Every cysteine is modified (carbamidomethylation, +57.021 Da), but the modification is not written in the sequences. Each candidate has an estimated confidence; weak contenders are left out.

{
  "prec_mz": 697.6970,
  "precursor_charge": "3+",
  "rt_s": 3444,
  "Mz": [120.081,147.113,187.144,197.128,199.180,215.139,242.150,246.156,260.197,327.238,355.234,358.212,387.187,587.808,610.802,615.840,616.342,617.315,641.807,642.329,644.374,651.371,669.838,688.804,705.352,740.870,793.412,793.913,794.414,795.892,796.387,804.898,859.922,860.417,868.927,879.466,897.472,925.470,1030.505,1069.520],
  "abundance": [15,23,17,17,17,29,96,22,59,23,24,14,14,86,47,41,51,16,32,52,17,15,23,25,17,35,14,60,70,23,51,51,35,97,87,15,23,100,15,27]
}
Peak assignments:
147.113	y1+ +K
260.197	y2+ +I
651.371	y5+ +LYD
1030.505	y8+ +YTD
705.352	y11++ +LEH
740.870	y12++ +A
804.898	y13++ +Q
868.927	y14++ +Q
925.470	y15++ +L
617.315	y15+++
242.150	b3+ +AGL
355.234	b4+ +L
795.892	y13-H2O++
796.387	y13-NH3++
859.922	y14-H2O++
860.417	y14-NH3++
327.238	a4+
Putative IDs: {"AGLLQQALEHYTDLYDIK": 0.99}
Modified residues: none
Precursor error: +0.4 ppm

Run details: Sample conditions: run type: standard. Fragmentation mode: HCD. Origin: chemical peptide synthesis.